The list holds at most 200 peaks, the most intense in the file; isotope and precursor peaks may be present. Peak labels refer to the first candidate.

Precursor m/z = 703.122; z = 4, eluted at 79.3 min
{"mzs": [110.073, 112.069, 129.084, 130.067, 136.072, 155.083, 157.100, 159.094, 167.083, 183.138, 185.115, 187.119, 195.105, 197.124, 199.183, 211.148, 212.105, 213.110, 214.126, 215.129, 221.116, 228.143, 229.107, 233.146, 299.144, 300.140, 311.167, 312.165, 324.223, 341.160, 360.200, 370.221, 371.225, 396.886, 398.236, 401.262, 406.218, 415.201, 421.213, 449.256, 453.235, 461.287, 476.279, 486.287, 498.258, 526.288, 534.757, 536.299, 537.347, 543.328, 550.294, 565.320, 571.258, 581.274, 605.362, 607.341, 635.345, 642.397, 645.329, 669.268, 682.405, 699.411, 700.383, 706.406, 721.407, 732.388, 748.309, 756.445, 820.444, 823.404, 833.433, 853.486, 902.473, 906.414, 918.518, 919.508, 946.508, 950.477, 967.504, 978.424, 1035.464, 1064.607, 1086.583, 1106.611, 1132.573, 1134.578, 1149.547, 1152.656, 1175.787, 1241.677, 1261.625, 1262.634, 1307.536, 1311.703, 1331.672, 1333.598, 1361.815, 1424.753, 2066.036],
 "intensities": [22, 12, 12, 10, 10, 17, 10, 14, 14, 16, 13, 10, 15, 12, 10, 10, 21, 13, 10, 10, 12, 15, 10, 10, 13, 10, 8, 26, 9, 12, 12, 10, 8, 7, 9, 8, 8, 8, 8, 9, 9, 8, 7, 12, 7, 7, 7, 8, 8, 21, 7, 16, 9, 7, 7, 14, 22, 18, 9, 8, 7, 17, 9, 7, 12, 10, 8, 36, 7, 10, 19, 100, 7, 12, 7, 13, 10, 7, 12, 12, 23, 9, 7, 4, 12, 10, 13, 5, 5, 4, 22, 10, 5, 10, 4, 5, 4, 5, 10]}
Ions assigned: y5 at 543.328; y6 at 642.397; y7 at 699.411; y8 at 756.445; y9 at 853.486; y11 at 1064.607; b6 at 635.345; b9 at 946.508; b10 at 1132.573; b11 at 1261.625; y12-17 at 1134.578; a2 at 199.183; internal PGG at 212.105; internal VWE at 415.201; imm. H at 110.073; imm. W at 159.094; b11 isotope at 1262.634
Peptide: LLGDVHPDVWEVAGAVSPNPGGVGPLTR (prob. 90%)
Formula: C126H197N35O38 | Calculated monoisotopic mass: 2808.4559 Da | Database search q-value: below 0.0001 | Stretches of unproven order: L1-H6, P7-V9, V12-S17, P18-N19, G24-R28

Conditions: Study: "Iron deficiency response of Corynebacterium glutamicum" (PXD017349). The biological material was derived from Corynebacterium glutamicum ATCC 13032. Cells disrupted by bead beating; soluble proteins digested in solution with trypsin; ultrafiltered through a 10 kDa filter; nanoLC-MS/MS shotgun (DDA) and SWATH-MS on a TripleTOF 6600. Sample conditions: strain: ATCC 13032; genotype: wild type; material: cells; medium: glucose minimal medium; time: late exponential phase; treatment: regular iron; dose: 36 µM iron. enzyme=trypsin. Measured on TripleTOF 6600.